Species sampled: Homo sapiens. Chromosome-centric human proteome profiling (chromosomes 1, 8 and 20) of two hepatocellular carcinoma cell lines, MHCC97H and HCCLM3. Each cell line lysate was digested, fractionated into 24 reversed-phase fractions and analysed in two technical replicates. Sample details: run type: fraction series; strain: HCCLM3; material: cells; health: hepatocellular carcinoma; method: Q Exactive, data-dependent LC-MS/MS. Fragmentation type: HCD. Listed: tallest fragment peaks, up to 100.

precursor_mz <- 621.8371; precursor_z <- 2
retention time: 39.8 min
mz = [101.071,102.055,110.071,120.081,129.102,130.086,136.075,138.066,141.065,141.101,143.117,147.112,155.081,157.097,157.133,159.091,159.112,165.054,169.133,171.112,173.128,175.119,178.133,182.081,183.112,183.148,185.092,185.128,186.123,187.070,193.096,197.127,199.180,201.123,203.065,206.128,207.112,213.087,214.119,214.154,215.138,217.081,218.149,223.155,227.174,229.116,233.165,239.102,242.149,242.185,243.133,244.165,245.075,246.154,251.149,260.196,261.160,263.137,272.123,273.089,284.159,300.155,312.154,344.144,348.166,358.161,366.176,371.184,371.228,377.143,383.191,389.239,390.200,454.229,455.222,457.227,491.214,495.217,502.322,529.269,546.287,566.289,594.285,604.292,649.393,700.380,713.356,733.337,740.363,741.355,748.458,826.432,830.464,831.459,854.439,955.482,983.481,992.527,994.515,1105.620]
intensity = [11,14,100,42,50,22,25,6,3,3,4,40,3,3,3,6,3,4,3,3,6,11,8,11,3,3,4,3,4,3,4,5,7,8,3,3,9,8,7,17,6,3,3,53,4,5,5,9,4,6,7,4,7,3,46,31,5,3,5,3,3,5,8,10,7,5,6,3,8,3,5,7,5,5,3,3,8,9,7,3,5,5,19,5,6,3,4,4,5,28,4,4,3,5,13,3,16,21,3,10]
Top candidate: HLDEVFLELK
How sure: 0.99
Other possibilities: none
Mods: none | Formula: C58H91N13O17 | Error: -4.8 ppm | Protein: Cytochrome c oxidase assembly factor 1 homolog (COA1, Q9GZY4) | Protein positions: 116-125 | Organism: Homo sapiens | Neutral mass: 1241.660 Da
Peaks accounted for: 147.112 y1; 260.196 y2; 389.239 y3; 502.322 y4; 649.393 y5; 748.458 y6; 992.527 y8; 1105.620 y9; 251.149 b2; 366.176 b3; 495.217 b4; 594.285 b5; 741.355 b6; 371.184 b6^2; 854.439 b7; 983.481 b8; 129.102 y1-H2O; 130.086 y1-NH3; 242.185 y2-H2O; 371.228 y3-H2O; 348.166 b3-H2O; 223.155 a2; 566.289 a5; 713.356 a6; 955.482 a8; 201.123 internal-LD-CO; 215.138 internal-LE-CO; 217.081 internal-DE-CO; 229.116 internal-LD; 233.165 internal-FL-CO; 243.133 internal-LE; 245.075 internal-DE; 261.160 internal-FL; 344.144 internal-DEV; 358.161 internal-LDE; 390.200 internal-FLE; 457.227 internal-LDEV; 491.214 internal-DEVF; 102.055 imm. E; 110.071 imm. H; 120.081 imm. F